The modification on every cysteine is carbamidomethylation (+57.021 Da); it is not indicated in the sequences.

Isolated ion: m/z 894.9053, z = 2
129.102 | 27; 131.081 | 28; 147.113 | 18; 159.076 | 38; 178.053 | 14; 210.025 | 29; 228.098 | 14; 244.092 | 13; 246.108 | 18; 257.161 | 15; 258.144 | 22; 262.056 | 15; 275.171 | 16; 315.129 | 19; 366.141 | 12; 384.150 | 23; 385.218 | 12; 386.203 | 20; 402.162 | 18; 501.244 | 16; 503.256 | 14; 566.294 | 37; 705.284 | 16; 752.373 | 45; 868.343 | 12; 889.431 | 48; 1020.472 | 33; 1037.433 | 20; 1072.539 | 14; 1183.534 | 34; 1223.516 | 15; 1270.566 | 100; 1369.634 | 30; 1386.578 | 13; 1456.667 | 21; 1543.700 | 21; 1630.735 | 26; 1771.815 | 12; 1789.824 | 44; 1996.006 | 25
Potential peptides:
  SASSSVSYMHWYQQK (confidence 0.99)
Mods: none
Chemical formula: C79H113N21O25S
Theoretical neutral mass: 1787.7937 Da
Precursor mass error: +1.3 ppm
Matched intensity: 73%
Cleavage: one end was not made by the enzyme
Order not fixed by the main ion series: S1-A2
Assigned peaks:
m/z 147.113: y1
m/z 275.171: y2
m/z 566.294: y4
m/z 752.373: y5
m/z 889.431: y6
m/z 1020.472: y7
m/z 1183.534: y8
m/z 1270.566: y9
m/z 1369.634: y10
m/z 1456.667: y11
m/z 1543.700: y12
m/z 1630.735: y13
m/z 159.076: b2
m/z 246.108: b3
m/z 1037.433: b10
m/z 1223.516: b11
m/z 1386.578: b12
m/z 129.102: y1-H2O
m/z 257.161: y2-H2O
m/z 258.144: y2-NH3
m/z 385.218: y3-H2O
m/z 386.203: y3-NH3
m/z 228.098: b3-H2O
m/z 315.129: b4-H2O
m/z 402.162: b5-H2O
m/z 131.081: a2

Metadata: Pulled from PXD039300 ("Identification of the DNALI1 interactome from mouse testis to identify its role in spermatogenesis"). This one is from Mus musculus. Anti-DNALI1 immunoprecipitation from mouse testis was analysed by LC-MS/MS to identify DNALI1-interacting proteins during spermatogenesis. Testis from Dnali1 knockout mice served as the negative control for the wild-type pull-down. Experimental condition: material: testis; genotype: wild type; treatment: anti-DNALI1 immunoprecipitation; extract: anti-DNALI1 immunoprecipitate; method: Orbitrap Fusion HCD DDA. Digestion: trypsin. Charge deconvolution was applied to those fragments whose charge was readable.